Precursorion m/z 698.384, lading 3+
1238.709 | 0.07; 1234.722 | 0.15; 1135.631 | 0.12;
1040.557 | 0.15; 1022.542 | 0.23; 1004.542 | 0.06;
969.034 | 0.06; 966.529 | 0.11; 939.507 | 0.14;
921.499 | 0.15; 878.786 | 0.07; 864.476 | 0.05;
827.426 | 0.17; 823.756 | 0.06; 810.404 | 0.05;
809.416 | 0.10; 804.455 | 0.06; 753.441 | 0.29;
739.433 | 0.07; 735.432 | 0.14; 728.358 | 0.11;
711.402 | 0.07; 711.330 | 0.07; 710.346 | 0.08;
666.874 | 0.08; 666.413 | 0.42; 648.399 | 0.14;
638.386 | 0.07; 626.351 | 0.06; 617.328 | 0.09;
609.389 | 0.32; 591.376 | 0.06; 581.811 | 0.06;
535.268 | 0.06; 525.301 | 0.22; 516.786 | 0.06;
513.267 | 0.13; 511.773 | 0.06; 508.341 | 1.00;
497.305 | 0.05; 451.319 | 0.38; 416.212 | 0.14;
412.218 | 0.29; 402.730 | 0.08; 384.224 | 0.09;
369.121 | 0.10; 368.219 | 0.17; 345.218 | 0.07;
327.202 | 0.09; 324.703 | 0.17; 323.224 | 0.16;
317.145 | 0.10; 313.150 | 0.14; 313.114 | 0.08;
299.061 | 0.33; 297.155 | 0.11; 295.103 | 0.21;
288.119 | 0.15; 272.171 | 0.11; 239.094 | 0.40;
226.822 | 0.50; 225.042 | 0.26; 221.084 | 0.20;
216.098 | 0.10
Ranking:
1. VSQTPTNVLITGESGTGK(+304.21) [firm, 99%]
Modifications: a TMTpro tag on K18 | Chemical formula: C83[13C]7H154N22[15N]2O32 | Matched intensity: 62% | Backbone bonds with an ion: 11 of 17 | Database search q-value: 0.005 | Order not shown by the fragments: V1-T4, T6-N7, G12-E13
Fragment annotation:
1238.709 | 0.07 (unknown); 1234.722 | 0.15 (unknown); 1135.631 | 0.12 (y9-H2O);
1040.557 | 0.15 (y8); 1022.542 | 0.23 (y8-H2O); 1004.542 | 0.06 (unknown);
969.034 | 0.06 (unknown); 966.529 | 0.11 (unknown); 939.507 | 0.14 (y7);
921.499 | 0.15 (y7-H2O); 878.786 | 0.07 (unknown); 864.476 | 0.05 (y6-H2O);
827.426 | 0.17 (b8); 823.756 | 0.06 (unknown); 810.404 | 0.05 (b8-NH3);
809.416 | 0.10 (b8-H2O); 804.455 | 0.06 (unknown); 753.441 | 0.29 (y5);
739.433 | 0.07 (unknown); 735.432 | 0.14 (y5-H2O); 728.358 | 0.11 (b7);
711.402 | 0.07 (unknown); 711.330 | 0.07 (b7-NH3); 710.346 | 0.08 (b7-H2O);
666.874 | 0.08 (unknown); 666.413 | 0.42 (y4); 648.399 | 0.14 (y4-H2O);
638.386 | 0.07 (int PTNVLI); 626.351 | 0.06 (unknown); 617.328 | 0.09 (unknown);
609.389 | 0.32 (y3); 591.376 | 0.06 (y3-H2O); 581.811 | 0.06 (unknown);
535.268 | 0.06 (unknown); 525.301 | 0.22 (int PTNVL); 516.786 | 0.06 (unknown);
513.267 | 0.13 (b5); 511.773 | 0.06 (y8-H2O++); 508.341 | 1.00 (y2);
497.305 | 0.05 (unknown); 451.319 | 0.38 (y1); 416.212 | 0.14 (b4);
412.218 | 0.29 (int PTNV); 402.730 | 0.08 (unknown); 384.224 | 0.09 (unknown);
369.121 | 0.10 (unknown); 368.219 | 0.17 (y5-H2O++); 345.218 | 0.07 (unknown);
327.202 | 0.09 (int NVL); 324.703 | 0.17 (y4-H2O++); 323.224 | 0.16 (unknown);
317.145 | 0.10 (int SQT); 313.150 | 0.14 (int PTN); 313.114 | 0.08 (unknown);
299.061 | 0.33 (unknown); 297.155 | 0.11 (b3-H2O); 295.103 | 0.21 (unknown);
288.119 | 0.15 (int TGE); 272.171 | 0.11 (unknown); 239.094 | 0.40 (unknown);
226.822 | 0.50 (unknown); 225.042 | 0.26 (unknown); 221.084 | 0.20 (unknown);
216.098 | 0.10 (int SQ)

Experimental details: Enzyme: trypsin. MS/MS acquired on Orbitrap Fusion Lumos.